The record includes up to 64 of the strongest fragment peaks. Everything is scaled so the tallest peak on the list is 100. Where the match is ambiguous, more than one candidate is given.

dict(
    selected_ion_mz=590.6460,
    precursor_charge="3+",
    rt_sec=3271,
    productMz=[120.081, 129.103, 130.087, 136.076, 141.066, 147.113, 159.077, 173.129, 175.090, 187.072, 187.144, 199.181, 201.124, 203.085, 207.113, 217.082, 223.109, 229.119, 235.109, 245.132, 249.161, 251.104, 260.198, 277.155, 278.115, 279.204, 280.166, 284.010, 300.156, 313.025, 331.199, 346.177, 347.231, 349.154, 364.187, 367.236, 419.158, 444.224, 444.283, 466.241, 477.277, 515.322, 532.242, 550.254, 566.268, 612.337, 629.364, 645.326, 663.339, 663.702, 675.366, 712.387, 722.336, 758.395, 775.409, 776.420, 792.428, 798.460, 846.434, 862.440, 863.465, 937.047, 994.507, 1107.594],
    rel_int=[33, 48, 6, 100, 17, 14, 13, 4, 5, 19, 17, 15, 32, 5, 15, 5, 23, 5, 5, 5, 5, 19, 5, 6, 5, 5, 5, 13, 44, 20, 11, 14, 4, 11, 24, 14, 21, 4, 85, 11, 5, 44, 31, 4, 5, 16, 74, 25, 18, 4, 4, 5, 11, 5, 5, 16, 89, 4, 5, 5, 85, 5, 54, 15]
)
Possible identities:
1. ADLISYLMAYNAPSLK (prob. 99%)
PTMs: none
Theoretical neutral mass: 1768.9070 Da
Mass error: +5.2 ppm
Cleavages seen: 12 of 15
Organism: Homo sapiens
Annotation: 129.103 y1-H2O, 130.087 y1-NH3, 136.076 imm. Y, 147.113 y1, 159.077 a2, 173.129 int(IS-CO), 175.090 int(MA-CO), 187.072 b2, 201.124 int(IS), 203.085 int(MA), 207.113 int(AY-CO), 223.109 int(SY-CO), 229.119 int(DL), 235.109 int(AY), 245.132 int(LM), 249.161 y5-H2O²⁺, 251.104 int(SY), 260.198 y2, 277.155 int(YL), 278.115 int(YN), 300.156 b3, 346.177 int(ISY-H2O), 347.231 y3, 349.154 int(AYN), 364.187 int(ISY), 444.283 y4, 515.322 y5, 612.337 y6-NH3, 629.364 y6, 645.326 b6-H2O, 663.339 b6, 775.409 y7-NH3, 776.420 b7, 792.428 y7, 846.434 y8-NH3, 863.465 y8, 994.507 y9, 1107.594 y10

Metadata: Organism(s): Homo sapiens. Digestion protease: trypsin. For these spectra the fragmentation method was HCD.